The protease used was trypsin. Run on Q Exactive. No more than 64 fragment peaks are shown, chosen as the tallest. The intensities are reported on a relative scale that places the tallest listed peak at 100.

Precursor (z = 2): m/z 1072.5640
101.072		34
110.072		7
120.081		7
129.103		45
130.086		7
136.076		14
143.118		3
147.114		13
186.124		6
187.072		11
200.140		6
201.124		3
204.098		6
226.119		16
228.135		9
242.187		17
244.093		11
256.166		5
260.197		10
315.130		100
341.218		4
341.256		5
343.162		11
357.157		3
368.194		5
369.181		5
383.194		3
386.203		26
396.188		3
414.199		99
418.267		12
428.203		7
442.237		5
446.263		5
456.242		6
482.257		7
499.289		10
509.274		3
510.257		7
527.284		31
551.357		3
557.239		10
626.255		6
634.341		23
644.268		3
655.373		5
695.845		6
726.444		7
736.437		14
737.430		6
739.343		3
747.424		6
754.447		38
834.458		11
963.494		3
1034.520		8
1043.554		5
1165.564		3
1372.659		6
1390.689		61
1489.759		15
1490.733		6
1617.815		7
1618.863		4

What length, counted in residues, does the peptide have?
Residue count: 20.

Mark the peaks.
147.114 y1 +K, 260.197 y2 +L, 418.267 y4 +GT, 634.341 y6 +SE, 747.424 y7 +I, 834.458 y8 +S, 963.494 y9 +E, 1390.689 y13, 695.845 y13^2, 1489.759 y14 +V, 187.072 b2 +AD, 315.130 b3 +Q, 414.199 b4 +V, 527.284 b5 +I, 655.373 b6 +K, 754.447 b7 +V, 129.103 y1-H2O, 130.086 y1-NH3, 242.187 y2-H2O, 396.188 b4-H2O, 509.274 b5-H2O, 510.257 b5-NH3, 736.437 b7-H2O, 386.203 a4, 499.289 a5, 200.140 internal QV-CO, 201.124 internal SI, 226.119 internal PQ, 228.135 internal QV, 244.093 internal DQ, 341.218 internal QVI, 341.256 internal VIK, 343.162 internal DQV, 357.157 internal PQM, 456.242 internal DQVI, 557.239 internal PQMAE, 644.268 internal PQMAES, 101.072 Q immonium

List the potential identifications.
ADQVIKVPQMAESISEGTLK
Confidence: 99%
Next best: nothing close

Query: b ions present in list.
b2, b3, b4, b5, b6 and b7.